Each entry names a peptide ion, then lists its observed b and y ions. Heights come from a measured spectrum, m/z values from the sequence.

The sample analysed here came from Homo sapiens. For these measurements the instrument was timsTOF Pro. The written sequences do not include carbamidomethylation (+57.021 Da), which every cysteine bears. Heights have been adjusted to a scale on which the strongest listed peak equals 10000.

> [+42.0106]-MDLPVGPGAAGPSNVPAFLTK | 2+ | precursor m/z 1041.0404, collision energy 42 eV
(289.0853, 9438) b2
(402.1693, 4111) b3
(499.2221, 9160) b4
(598.2905, 10000) b5
(655.3120, 6450) b6
(676.4028, 8877) y6
(752.3647, 5889) b7
(809.3862, 2242) b8
(880.4233, 2056) b9
(951.4604, 5142) b10
(1073.5990, 2991) y10
(1130.6205, 8784) y11
(1201.6576, 7661) y12
(1272.6947, 2056) y13
(1405.6780, 4299) b15
(1679.9115, 7290) y18

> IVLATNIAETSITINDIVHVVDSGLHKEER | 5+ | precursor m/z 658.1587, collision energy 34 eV
(478.2514, 6553) y8++
(535.7649, 4729) y9++
(561.2991, 5000) y4
(585.2991, 5269) y10++
(612.3715, 3311) b6
(634.8333, 10000) y11++
(698.3580, 5137) y5
(752.8970, 7095) y13++
(796.4927, 1959) b8
(811.4421, 3379) y6
(923.9739, 5610) y16++
(955.4955, 6353) y8
(1031.0398, 7637) y18++
(1070.5225, 3242) y9
(1169.5909, 4526) y10
(1181.6217, 3853) y21++

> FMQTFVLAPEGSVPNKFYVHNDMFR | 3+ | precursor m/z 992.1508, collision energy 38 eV
(407.1747, 4128) b3
(508.2224, 4221) b4
(655.2908, 6191) b5
(754.3593, 10000) b6
(819.3566, 4128) y6
(867.4433, 7109) b7
(905.9383, 4358) y15++
(918.4250, 1514) y7
(938.4805, 3899) b8
(1018.9860, 6606) y17++
(1054.5045, 8350) y18++
(1081.4884, 2018) y8
(1111.0466, 4678) y19++
(1160.5808, 4036) y20++
(1164.5758, 4128) b10
(1228.5568, 1238) y9
(1234.1150, 4634) y21++
(1284.6388, 1926) y22++